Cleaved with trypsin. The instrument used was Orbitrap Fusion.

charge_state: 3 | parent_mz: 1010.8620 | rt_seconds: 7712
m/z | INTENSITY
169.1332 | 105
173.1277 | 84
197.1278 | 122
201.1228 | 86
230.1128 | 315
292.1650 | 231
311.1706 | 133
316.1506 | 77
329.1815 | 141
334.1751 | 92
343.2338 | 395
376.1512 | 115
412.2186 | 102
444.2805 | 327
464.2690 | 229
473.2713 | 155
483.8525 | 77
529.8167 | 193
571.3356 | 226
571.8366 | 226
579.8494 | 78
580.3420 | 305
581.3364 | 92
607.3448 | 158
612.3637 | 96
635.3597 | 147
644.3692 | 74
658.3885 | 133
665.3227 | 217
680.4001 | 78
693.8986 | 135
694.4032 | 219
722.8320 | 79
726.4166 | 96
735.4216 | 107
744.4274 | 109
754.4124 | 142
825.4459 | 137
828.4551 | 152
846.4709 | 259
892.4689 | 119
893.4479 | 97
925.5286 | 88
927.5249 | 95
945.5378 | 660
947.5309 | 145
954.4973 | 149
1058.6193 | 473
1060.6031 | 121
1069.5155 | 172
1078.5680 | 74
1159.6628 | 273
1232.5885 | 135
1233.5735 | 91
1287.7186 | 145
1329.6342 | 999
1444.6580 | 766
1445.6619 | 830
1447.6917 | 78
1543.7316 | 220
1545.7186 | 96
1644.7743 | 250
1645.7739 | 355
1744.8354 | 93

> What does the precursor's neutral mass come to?
First m/z − 1.00728, then × 3: 3029.564 Da.

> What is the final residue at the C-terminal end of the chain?
Lysine (K).

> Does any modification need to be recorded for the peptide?
No reportable modification.

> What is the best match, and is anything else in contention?
GIYKPVSTVLTQVTVDPYDEAFYTPVK
Probability: 0.99

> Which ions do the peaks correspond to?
{"y3": 343.23, "y4": 444.28, "y5": 607.34, "y6": 754.41, "y7": 825.45, "y8": 954.50, "y9": 1069.52, "y10": 1232.59, "y11": 1329.63, "y11 2+": 665.32, "y12": 1444.66, "y12 2+": 722.83, "y13": 1543.73, "y14": 1644.77, "b3": 334.18, "b6": 658.39, "b8": 846.47, "b9": 945.54, "b9 2+": 473.27, "b10": 1058.62, "b10 2+": 529.82, "b11": 1159.66, "b11 2+": 580.34, "b12": 1287.72, "b12 2+": 644.37, "b13 2+": 693.90, "b14 2+": 744.43, "b8-H2O": 828.46, "b9-H2O": 927.52, "b9-H2O 2+": 464.27, "b11-H2O 2+": 571.34, "b12-H2O 2+": 635.36, "b14-H2O 2+": 735.42, "int(PV-CO)": 169.13, "int(TV-CO)": 173.13, "int(PV)": 197.13, "int(TV)": 201.12, "int(TQ)": 230.11, "int(YK)": 292.17, "int(TQV-H2O)": 311.17, "int(TVD)": 316.15, "int(TQV)": 329.18, "int(DPY)": 376.15, "b11-H2O 2+ isotope": 571.84, "b13 2+ isotope": 694.40, "y12 isotope": 1445.66, "y14 isotope": 1645.77}

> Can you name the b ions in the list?
b3, b6, b8, b9, b10, b11, b12, b13 and b14.